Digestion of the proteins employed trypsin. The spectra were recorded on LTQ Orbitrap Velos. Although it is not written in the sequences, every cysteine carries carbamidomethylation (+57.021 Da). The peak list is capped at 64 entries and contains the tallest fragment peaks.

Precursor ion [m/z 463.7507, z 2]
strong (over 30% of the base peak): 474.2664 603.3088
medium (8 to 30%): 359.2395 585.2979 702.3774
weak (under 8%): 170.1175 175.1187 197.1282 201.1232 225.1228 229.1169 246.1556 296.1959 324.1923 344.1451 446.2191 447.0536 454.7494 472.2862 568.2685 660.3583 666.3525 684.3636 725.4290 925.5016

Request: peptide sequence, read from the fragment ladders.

The precursor appears at m/z 463.7507 with charge 2+; its neutral mass is 925.487 Da.

y ions read from the C-terminal end; the starting point is water plus a proton (19.018):
y1 175.1187: +156.1009 = R
y2 246.1556: +71.0369 = A
y3 359.2395: +113.0839 = L/I
y4 474.2664: +115.0269 = D
y5 603.3088: +129.0424 = E
y6 702.3774: +99.0686 = V
From the final y ion to the whole peptide (MH+): 224.12 = a gap of unknown composition

The b ladder begins at 1.007 (a proton) and is read from the N-terminus:
b? 225.1228: +224.1155 = a gap of unknown composition
b? 324.1923: +99.0695 = V

Together the steps give [224.1155 Da]VEDLAR, with each open stretch written as its mass. L is written for L/I.

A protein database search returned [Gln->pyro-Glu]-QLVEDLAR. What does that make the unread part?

224.1155 Da is [Gln->pyro-Glu]-QL, whose residues add up to 224.116.
The peptide's calculated mass is 925.487 Da.

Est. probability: 0.99
Labelled peaks: 175.1187 (y_1), 197.1282 (a_2), 201.1232 (VE-CO internal), 225.1228 (b_2), 229.1169 (VE internal), 246.1556 (y_2), 296.1959 (a_3), 324.1923 (b_3), 344.1451 (VED internal), 359.2395 (y_3), 454.7494 (precursor-H2O(2+)), 474.2664 (y_4), 585.2979 (y_5-H2O), 603.3088 (y_5), 684.3636 (y_6-H2O), 702.3774 (y_6)